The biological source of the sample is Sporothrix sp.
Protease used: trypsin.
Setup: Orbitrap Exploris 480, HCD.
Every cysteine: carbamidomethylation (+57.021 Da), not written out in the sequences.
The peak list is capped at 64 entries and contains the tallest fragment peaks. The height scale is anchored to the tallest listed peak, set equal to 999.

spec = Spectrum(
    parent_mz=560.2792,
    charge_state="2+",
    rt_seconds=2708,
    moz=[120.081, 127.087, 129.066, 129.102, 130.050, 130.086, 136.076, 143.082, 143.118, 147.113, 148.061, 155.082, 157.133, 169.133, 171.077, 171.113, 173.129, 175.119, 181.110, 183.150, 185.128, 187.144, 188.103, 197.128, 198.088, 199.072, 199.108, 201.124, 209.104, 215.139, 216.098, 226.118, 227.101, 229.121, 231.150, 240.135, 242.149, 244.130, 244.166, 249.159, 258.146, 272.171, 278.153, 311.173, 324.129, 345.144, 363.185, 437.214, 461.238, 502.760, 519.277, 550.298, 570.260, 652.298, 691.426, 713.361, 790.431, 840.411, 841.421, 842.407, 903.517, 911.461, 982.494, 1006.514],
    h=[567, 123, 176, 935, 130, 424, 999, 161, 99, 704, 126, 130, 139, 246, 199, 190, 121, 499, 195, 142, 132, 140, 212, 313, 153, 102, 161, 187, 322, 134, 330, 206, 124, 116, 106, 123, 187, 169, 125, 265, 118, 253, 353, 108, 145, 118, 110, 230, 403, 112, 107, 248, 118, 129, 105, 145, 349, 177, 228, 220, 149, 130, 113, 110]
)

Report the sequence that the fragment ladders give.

The neutral mass of the precursor (m/z 560.2792, 2+) is 1118.544 Da.

Here is the y series, read from the C-terminus and starting from water plus a proton (19.018):
y1 147.113: +128.095 = K
y2 278.153: +131.040 = M
y4 570.260: +292.107 = maybe E + Y; order not shown
y? 911.461: +341.201 = an unresolved gap
y? 982.494: +71.033 = A
From the last y ion to the whole peptide (MH+): 137.06 = H

b ions read from the N-terminal end; the starting point is a proton (1.007):
b2 209.104: +208.097 = maybe A + H; order not shown
b3 324.129: +115.025 = D
b4 437.214: +113.085 = L/I
b5 550.298: +113.084 = L/I
b6 713.361: +163.063 = Y
b7 842.407: +129.046 = E
Interval from the last b ion to the full peptide (MH+ less H2O): 259.13 = maybe K + M; order not shown

So the match is HADLIYEMK, and its mass works out to 1118.543 Da. Telling L from I takes more than these masses.

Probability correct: 99%
Labelled peaks: immonium Y at 136.076, y_1-H2O at 129.102, y_1 at 147.113, y_1-NH3 at 130.086, y_2 at 278.153, b_2 at 209.104, b_5 at 550.298, b_4 at 437.214, b_7 at 842.407, a_2 at 181.110, b_3 at 324.129, b_6 at 713.361, y_7 at 911.461, y_4 at 570.260, y_8 at 982.494